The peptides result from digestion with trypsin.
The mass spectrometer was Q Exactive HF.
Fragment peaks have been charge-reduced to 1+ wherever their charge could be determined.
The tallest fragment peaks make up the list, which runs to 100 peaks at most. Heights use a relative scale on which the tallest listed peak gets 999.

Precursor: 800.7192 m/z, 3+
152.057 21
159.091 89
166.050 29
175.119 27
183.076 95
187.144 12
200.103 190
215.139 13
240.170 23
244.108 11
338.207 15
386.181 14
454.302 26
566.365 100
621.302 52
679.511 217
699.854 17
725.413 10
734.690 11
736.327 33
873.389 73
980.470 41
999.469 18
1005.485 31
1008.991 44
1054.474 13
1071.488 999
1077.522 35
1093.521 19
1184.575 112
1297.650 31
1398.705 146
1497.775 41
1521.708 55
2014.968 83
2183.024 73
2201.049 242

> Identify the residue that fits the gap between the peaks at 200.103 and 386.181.
With a residue mass of 186.079, tryptophan (W) matches the gap of 186.078.

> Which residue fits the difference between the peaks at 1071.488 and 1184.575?
A gap of 113.087 fits leucine or isoleucine (L/I), residue mass 113.084.

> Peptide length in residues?
21 amino acid residues.

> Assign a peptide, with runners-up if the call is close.
#1 AQWGSNMQVTLIPTHDSEVMR (very strong)

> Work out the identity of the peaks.
159.091: immonium W, 175.119: y1, 183.076: b2-NH3, 187.144: int. TL-CO, 200.103: b2, 215.139: int. TL, 244.108: int. WG, 386.181: b3, 621.302: y5, 699.854: y12^2, 736.327: y6, 873.389: y7, 999.469: y18-NH3^2, 1071.488: y9, 1184.575: y10, 1297.650: y11, 1398.705: y12, 1497.775: y13, 2014.968: y18, 2183.024: y19-H2O, 2201.049: y19

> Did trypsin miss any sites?
Zero.

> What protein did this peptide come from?
Microtubule-associated protein 1B (Map1b, P14873), residues 2406 to 2426.

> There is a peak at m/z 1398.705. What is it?
m/z: 1398.705 | Ion: y12 | Description: the last 12 residues (TLIPTHDSEVMR), charge 1+

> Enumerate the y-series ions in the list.
y1, y5, y6, y7, y9, y10, y11, y12, y13, y18 and y19.